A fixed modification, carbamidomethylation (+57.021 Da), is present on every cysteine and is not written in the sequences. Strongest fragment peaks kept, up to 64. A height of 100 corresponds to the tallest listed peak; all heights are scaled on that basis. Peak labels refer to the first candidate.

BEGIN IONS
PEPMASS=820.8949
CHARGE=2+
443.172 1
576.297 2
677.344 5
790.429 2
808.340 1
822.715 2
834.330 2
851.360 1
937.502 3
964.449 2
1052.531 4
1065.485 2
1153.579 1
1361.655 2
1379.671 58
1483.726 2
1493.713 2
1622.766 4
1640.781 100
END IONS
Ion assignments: 576.297 [y5]; 677.344 [y6 +T]; 790.429 [y7 +L]; 937.502 [y8 +F]; 1052.531 [y9 +D]; 1153.579 [y10 +T]; 1379.671 [y12 +PE]; 1493.713 [y13 +N]; 851.360 [b7]; 964.449 [b8 +L]; 1065.485 [b9 +T]; 1361.655 [y12-H2O]; 834.330 [b7-NH3]; 1640.781 [precursor]
Best candidate: FNPETDFLTGK[Lactyl]DGK
Certainty: 0.70
Observed mass: 1639.775 Da

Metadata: The biological material was derived from Mus musculus. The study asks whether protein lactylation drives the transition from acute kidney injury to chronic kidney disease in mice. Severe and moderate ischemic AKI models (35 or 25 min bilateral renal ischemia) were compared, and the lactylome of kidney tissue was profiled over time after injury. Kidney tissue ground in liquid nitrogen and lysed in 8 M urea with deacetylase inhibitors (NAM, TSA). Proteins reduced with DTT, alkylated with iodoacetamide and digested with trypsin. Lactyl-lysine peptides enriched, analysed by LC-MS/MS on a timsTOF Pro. Digestion of the proteins employed trypsin. The instrument in this experiment was timsTOF Pro. Fragment peaks have been charge-reduced to 1+ wherever their charge could be determined.